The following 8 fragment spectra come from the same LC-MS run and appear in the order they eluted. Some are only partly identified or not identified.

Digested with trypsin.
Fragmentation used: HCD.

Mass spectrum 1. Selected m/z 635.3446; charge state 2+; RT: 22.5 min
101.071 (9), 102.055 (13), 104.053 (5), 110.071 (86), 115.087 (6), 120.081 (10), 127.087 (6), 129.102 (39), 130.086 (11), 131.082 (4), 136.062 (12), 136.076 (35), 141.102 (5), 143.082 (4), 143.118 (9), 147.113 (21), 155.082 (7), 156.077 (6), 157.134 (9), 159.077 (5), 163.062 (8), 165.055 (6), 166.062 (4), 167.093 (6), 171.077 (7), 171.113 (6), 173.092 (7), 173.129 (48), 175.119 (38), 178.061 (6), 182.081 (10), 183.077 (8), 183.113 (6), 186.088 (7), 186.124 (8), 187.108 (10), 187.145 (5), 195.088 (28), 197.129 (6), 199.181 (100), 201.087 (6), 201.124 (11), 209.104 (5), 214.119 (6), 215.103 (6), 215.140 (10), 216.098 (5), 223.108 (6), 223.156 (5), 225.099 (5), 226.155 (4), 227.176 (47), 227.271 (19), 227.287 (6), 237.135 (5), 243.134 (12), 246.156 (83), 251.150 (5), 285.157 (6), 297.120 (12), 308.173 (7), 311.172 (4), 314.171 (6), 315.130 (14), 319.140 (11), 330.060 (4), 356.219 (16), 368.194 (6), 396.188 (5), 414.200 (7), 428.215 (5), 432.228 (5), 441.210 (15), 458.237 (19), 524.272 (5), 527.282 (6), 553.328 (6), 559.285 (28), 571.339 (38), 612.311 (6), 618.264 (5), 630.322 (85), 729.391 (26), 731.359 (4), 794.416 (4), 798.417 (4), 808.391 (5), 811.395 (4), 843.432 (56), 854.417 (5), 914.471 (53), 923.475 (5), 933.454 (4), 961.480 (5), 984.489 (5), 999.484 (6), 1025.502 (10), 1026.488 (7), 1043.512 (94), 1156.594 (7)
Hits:
  IIEANVATPDAR (99%)
Intensity explained: 56%; Specificity: one end was not made by the enzyme
Annotated peaks: 102.055 immonium E, 143.118 internal VA-CO, 155.082 internal AT-H2O, 171.113 internal VA, 173.092 internal AT, 175.119 y1, 183.077 internal EA-H2O, 186.088 internal AN, 186.124 internal NV-CO, 199.181 a2, 201.087 internal EA, 214.119 internal NV, 215.140 internal IE-CO, 227.176 b2, 243.134 internal IE, 246.156 y2, 285.157 internal ANV, 297.120 internal EAN-H2O, 314.171 internal IEA, 315.130 internal EAN, 356.219 b3, 414.200 internal EANV, 428.215 internal IEAN, 441.210 y4-NH3, 458.237 y4, 524.272 b5-NH3, 559.285 y5, 612.311 y6-H2O, 630.322 y6, 729.391 y7, 843.432 y8, 914.471 y9, 1025.502 y10-H2O, 1026.488 y10-NH3, 1043.512 y10, 1156.594 y11

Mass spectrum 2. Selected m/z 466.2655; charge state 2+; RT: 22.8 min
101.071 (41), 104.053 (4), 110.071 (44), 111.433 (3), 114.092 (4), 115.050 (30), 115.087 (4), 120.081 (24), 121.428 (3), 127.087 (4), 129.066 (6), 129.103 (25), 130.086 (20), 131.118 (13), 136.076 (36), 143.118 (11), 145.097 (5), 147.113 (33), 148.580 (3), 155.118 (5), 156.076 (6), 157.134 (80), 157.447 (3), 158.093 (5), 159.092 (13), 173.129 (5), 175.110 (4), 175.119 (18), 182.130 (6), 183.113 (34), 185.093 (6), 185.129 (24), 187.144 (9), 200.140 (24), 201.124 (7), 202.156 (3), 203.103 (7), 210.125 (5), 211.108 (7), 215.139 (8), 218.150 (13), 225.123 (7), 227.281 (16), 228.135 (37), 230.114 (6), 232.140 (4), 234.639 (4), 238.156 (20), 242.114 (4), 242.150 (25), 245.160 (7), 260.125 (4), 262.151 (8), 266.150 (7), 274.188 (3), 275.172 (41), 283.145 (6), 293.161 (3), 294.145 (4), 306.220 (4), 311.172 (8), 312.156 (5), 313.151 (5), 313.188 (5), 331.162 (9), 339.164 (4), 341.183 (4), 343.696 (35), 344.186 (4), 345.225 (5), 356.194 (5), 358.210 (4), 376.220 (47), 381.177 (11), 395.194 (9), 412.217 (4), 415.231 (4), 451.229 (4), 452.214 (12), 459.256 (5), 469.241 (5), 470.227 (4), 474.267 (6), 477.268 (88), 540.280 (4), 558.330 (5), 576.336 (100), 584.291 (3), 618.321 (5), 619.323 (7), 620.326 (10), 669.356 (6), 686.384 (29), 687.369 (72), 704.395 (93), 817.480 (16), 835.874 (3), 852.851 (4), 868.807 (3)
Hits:
  [+43.0058]-AIQVTTGAK (85%)
Intensity explained: 58%
Annotated peaks: 101.071 immonium Q, 115.050 b1, 129.066 internal GA, 129.103 y1-H2O, 130.086 y1-NH3, 147.113 y1, 175.110 internal TT-CO, 185.093 internal TT-H2O, 200.140 a2, 201.124 y2-NH3, 203.103 internal TT, 210.125 b2-H2O, 218.150 y2, 228.135 b2, 230.114 internal TGA, 242.114 internal TTG-H2O, 242.150 internal IQ, 260.125 internal TTG, 275.172 y3, 331.162 internal TTGA, 339.164 b3-NH3, 343.696 y7-H2O++, 344.186 y7-NH3++, 356.194 b3, 358.210 y4-H2O, 376.220 y4, 459.256 y5-H2O, 477.268 y5, 558.330 y6-H2O, 576.336 y6, 686.384 y7-H2O, 687.369 y7-NH3, 704.395 y7, 817.480 y8

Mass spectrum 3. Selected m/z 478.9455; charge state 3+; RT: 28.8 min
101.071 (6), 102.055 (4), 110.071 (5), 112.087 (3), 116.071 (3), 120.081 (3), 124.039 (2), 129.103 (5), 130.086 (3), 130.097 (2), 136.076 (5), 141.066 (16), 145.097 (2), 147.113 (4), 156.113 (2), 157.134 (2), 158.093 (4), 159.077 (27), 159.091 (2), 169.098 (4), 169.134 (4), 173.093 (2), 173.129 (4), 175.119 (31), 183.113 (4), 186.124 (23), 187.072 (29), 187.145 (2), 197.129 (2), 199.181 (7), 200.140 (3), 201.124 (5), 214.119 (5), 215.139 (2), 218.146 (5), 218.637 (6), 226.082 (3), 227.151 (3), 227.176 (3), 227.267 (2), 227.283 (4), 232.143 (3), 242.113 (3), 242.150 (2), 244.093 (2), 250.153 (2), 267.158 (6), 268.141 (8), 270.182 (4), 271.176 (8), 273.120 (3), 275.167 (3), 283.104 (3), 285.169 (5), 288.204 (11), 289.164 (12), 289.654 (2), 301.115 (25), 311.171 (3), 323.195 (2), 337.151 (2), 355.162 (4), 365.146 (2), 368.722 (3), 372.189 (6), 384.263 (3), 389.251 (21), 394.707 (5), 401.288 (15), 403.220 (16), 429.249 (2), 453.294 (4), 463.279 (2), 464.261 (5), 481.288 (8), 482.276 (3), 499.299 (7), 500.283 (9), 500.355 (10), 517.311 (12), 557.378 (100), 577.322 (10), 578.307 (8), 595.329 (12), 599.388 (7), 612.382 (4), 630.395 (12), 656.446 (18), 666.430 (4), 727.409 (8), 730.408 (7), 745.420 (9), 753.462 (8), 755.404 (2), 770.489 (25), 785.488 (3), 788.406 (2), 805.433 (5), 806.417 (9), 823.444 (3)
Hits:
  QRPVNLD[-18.0106]LQTIR (85%)
Intensity explained: 37%
Annotated peaks: 101.071 a1, 112.087 immonium R-NH3, 158.093 y1-NH3, 175.119 y1, 186.124 y3-H2O++, 232.143 b4-H2O++, 250.153 y4-H2O++, 267.158 b2-H2O, 268.141 b2-NH3, 271.176 y2-NH3, 285.169 b2, 288.204 y2, 289.164 b5-H2O++, 289.654 b5-NH3++, 311.171 internal PVN, 389.251 y3, 394.707 b7-NH3++, 403.220 b7++, 453.294 a4, 463.279 b4-H2O, 464.261 b4-NH3, 481.288 b4, 499.299 y4-H2O, 500.283 y4-NH3, 517.311 y4, 577.322 b5-H2O, 578.307 b5-NH3, 595.329 b5, 612.382 y5-H2O, 630.395 y5, 727.409 y6, 788.406 b7-NH3, 805.433 b7

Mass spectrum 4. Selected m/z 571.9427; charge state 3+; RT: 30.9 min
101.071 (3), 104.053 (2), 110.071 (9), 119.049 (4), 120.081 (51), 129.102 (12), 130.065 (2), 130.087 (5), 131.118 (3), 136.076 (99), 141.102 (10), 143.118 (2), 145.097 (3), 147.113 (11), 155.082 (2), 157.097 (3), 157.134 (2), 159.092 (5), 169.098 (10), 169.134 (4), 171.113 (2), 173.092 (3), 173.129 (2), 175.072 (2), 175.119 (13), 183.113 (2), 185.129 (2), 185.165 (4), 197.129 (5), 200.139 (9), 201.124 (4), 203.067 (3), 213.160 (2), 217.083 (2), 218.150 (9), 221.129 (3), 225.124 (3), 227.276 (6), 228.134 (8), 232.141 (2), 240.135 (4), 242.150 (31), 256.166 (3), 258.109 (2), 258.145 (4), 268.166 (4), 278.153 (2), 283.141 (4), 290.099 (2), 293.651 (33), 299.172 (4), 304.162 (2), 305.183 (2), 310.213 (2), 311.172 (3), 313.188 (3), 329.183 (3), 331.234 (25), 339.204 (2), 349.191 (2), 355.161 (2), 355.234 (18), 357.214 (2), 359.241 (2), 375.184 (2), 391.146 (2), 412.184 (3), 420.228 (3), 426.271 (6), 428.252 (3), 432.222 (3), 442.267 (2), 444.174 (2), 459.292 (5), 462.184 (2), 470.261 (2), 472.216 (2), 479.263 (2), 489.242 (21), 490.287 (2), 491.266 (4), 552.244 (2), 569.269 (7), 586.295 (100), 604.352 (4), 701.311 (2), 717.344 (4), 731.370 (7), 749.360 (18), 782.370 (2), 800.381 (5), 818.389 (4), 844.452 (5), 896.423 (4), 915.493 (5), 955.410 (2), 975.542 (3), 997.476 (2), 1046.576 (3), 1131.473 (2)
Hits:
  VGVTASSDTFYPGQER (99%)
Intensity explained: 61%; Specificity: one end was not made by the enzyme
Annotated peaks: 101.071 immonium Q, 120.081 immonium F, 129.102 a2, 136.076 immonium Y, 145.097 internal TA-CO, 155.082 internal PG, 157.097 b2, 173.092 internal TA, 173.129 internal VT-CO, 175.072 internal SS, 175.119 y1, 183.113 internal VT-H2O, 201.124 internal VT, 203.067 internal SD, 217.083 internal DT, 240.135 internal GVT-H2O, 256.166 b3, 258.109 internal QE, 258.145 internal GVT, 283.141 internal PGQ, 290.099 internal SSD, 293.651 y5++, 304.162 y2, 329.183 internal GVTA, 339.204 b4-H2O, 357.214 b4, 375.184 y6++, 391.146 internal SSDT, 412.184 internal TFY, 428.252 b5, 432.222 y3, 472.216 y4-NH3, 489.242 y4, 569.269 y5-NH3, 586.295 y5, 717.344 b8, 749.360 y6, 800.381 b9-H2O, 818.389 b9, 896.423 y7, 997.476 y8

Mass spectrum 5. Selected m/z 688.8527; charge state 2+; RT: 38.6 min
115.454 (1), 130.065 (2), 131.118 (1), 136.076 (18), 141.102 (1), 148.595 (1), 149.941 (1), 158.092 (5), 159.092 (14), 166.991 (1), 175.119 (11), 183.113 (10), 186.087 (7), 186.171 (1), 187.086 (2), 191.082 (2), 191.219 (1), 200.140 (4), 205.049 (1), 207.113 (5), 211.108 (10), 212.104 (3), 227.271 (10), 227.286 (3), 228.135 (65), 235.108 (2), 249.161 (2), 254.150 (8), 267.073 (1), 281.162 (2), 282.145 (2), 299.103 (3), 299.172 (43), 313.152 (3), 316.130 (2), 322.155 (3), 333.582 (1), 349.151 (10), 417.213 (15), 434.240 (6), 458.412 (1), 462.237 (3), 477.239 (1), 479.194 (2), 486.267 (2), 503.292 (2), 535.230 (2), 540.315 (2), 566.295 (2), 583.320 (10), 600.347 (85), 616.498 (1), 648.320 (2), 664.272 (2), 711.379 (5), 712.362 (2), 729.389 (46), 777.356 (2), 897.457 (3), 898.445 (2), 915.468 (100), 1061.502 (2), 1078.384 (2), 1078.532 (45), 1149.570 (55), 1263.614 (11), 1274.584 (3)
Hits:
  INAYWEPNTLR (50%)
  LNAYWEPNTLR (50%)
The I/L forms fit the peaks equally well.
Annotated peaks, taking the likeliest candidate: 136.076 immonium Y, 158.092 y1-NH3, 159.092 immonium W, 175.119 y1, 186.087 internal NA, 200.140 a2, 207.113 internal AY-CO, 211.108 b2-NH3, 212.104 internal PN, 228.135 b2, 235.108 internal AY, 281.162 b3-H2O, 282.145 b3-NH3, 299.172 b3, 313.152 internal PNT, 316.130 internal WE, 349.151 internal NAY, 434.240 a4, 462.237 b4, 479.194 internal YWE, 486.267 y4-NH3, 503.292 y4, 535.230 internal NAYW, 583.320 y5-NH3, 600.347 y5, 648.320 b5, 711.379 y6-H2O, 712.362 y6-NH3, 729.389 y6, 777.356 b6, 897.457 y7-H2O, 898.445 y7-NH3, 915.468 y7, 1061.502 y8-NH3, 1078.532 y8, 1149.570 y9, 1263.614 y10

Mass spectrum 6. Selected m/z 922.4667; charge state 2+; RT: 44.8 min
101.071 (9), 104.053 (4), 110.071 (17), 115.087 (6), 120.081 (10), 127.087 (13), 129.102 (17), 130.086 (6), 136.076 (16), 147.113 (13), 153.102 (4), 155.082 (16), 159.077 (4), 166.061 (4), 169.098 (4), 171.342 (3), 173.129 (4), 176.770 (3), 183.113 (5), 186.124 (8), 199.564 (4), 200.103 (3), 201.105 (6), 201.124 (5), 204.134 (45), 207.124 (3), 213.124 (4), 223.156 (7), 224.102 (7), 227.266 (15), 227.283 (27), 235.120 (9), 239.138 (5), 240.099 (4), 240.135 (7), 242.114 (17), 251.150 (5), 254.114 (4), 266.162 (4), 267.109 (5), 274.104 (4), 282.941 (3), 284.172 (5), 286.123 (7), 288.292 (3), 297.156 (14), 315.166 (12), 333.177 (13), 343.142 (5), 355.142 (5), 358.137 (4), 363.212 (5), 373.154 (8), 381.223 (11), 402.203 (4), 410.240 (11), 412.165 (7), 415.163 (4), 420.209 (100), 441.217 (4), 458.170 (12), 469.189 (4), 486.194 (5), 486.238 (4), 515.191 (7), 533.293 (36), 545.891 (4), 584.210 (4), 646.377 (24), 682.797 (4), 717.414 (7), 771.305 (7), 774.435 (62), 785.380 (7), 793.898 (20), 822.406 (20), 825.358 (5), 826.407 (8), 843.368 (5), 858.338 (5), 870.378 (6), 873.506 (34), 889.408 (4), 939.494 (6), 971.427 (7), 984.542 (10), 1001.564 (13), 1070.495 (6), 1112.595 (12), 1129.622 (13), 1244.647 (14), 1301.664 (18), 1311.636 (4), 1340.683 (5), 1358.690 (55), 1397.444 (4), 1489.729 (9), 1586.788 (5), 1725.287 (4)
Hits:
  LSGPMGGDQQVGALISEGK (99%)
Intensity explained: 70%; Specificity: one end was not made by the enzyme
Annotated peaks: 101.071 immonium Q, 104.053 immonium M, 127.087 internal GP-CO, 129.102 y1-H2O, 130.086 y1-NH3, 147.113 y1, 155.082 internal GP, 173.129 a2, 183.113 b2-H2O, 186.124 y2-H2O, 201.124 b2, 204.134 y2, 224.102 internal SGP-H2O, 240.135 b3-H2O, 242.114 internal SGP, 274.104 internal SEG, 286.123 internal GPM, 315.166 y3-H2O, 333.177 y3, 343.142 internal GPMG, 358.137 internal GGDQ, 373.154 internal SGPM, 402.203 y4-H2O, 420.209 y4, 458.170 internal PMGGD, 486.238 b5, 533.293 y5, 646.377 y6, 717.414 y7, 774.435 y8, 785.380 y16-NH3++, 793.898 y16++, 822.406 y17++, 825.358 b9-H2O, 843.368 b9, 873.506 y9, 971.427 b10, 984.542 y10-NH3, 1001.564 y10, 1070.495 b11, 1112.595 y11-NH3, 1129.622 y11, 1244.647 y12, 1301.664 y13, 1311.636 b14, 1340.683 y14-H2O, 1358.690 y14, 1489.729 y15, 1586.788 y16

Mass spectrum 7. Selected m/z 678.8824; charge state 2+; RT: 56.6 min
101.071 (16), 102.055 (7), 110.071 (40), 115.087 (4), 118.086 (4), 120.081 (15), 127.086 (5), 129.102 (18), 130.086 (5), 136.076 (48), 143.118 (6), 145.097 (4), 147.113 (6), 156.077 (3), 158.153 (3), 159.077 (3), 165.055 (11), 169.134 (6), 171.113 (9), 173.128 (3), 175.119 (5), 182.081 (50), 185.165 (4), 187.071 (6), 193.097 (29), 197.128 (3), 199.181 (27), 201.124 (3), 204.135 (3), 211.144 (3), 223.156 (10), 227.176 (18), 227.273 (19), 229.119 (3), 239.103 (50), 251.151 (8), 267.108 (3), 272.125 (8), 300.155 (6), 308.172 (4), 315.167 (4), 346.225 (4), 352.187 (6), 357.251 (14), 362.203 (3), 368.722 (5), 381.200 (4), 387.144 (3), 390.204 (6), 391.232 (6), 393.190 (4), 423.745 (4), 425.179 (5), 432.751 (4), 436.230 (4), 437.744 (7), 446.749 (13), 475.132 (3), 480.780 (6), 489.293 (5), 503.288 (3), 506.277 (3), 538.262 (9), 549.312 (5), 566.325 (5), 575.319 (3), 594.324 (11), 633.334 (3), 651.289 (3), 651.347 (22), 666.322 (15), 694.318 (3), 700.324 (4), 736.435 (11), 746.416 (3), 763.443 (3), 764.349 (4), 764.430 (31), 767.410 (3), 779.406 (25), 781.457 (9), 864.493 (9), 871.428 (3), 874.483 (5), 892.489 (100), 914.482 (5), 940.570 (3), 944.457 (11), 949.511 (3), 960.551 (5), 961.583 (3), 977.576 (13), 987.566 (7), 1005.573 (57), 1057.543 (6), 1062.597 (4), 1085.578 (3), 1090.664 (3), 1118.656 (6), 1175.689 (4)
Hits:
  LLTEHGIQLLGY (99%)
Intensity explained: 60%; Specificity: one end was not made by the enzyme
Annotated peaks: 101.071 immonium Q, 102.055 immonium E, 110.071 immonium H, 136.076 immonium Y, 143.118 internal GI-CO, 171.113 internal GI, 182.081 y1, 199.181 a2, 227.176 b2, 239.103 y2, 267.108 internal EH, 308.172 internal HGI, 352.187 y3, 425.179 internal TEHG, 436.230 internal HGIQ, 437.744 b8-H2O++, 446.749 b8++, 503.288 b9++, 594.324 b5, 633.334 b6-H2O, 651.347 b6, 736.435 a7, 746.416 b7-H2O, 763.443 y7, 764.430 b7, 864.493 a8, 874.483 b8-H2O, 892.489 b8, 977.576 a9, 987.566 b9-H2O, 1005.573 b9, 1090.664 a10, 1118.656 b10, 1175.689 b11

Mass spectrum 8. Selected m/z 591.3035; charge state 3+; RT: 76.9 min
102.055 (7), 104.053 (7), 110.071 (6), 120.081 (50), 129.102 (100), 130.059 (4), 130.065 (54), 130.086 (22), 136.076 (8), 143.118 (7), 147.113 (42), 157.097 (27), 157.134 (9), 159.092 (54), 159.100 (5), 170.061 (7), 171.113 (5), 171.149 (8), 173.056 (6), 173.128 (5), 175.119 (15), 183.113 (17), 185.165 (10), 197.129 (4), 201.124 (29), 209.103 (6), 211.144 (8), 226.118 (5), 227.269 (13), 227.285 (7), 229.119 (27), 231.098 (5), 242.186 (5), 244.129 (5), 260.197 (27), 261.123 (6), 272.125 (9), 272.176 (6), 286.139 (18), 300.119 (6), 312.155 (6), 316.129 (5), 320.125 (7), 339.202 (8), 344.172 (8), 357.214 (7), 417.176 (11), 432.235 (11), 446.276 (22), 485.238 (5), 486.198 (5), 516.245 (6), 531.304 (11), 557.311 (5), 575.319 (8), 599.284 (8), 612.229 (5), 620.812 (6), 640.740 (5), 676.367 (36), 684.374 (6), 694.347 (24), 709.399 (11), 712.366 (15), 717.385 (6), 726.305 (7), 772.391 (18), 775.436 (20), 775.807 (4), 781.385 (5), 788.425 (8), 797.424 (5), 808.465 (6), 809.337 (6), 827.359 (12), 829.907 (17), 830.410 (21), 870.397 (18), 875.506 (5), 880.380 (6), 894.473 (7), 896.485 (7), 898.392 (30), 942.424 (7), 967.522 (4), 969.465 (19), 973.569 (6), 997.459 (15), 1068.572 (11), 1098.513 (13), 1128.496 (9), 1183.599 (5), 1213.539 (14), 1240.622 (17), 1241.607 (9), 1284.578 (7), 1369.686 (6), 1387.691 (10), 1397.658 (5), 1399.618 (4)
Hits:
  IDGVFGDTAVVTEWLK and a sodium ion in place of a proton (+21.982 Da), position not fixed by the fragments (90%)
Annotated peaks: 102.055 immonium E, 120.081 immonium F, 129.102 y1-H2O, 130.086 y1-NH3, 143.118 internal AV-CO, 147.113 y1, 157.097 internal GV, 159.092 immonium W, 171.113 internal AV, 173.056 internal DG, 201.124 a2, 229.119 b2, 231.098 internal TE, 242.186 y2-H2O, 260.197 y2, 272.125 internal DGV, 286.139 b3, 316.129 internal EW, 417.176 internal TEW, 446.276 y3, 516.245 internal VTEW, 557.311 y4-H2O, 575.319 y4, 620.812 y11++, 676.367 y5, 694.347 y12++, 726.305 b7, 772.391 y14++, 775.436 y6, 809.337 b8-H2O, 827.359 b8, 829.907 y15++, 830.410 y15++ M+1, 870.397 a9, 880.380 b9-H2O, 898.392 b9, 969.465 a10, 997.459 b10, 1183.599 y10, 1240.622 y11, 1369.686 y12-H2O, 1387.691 y12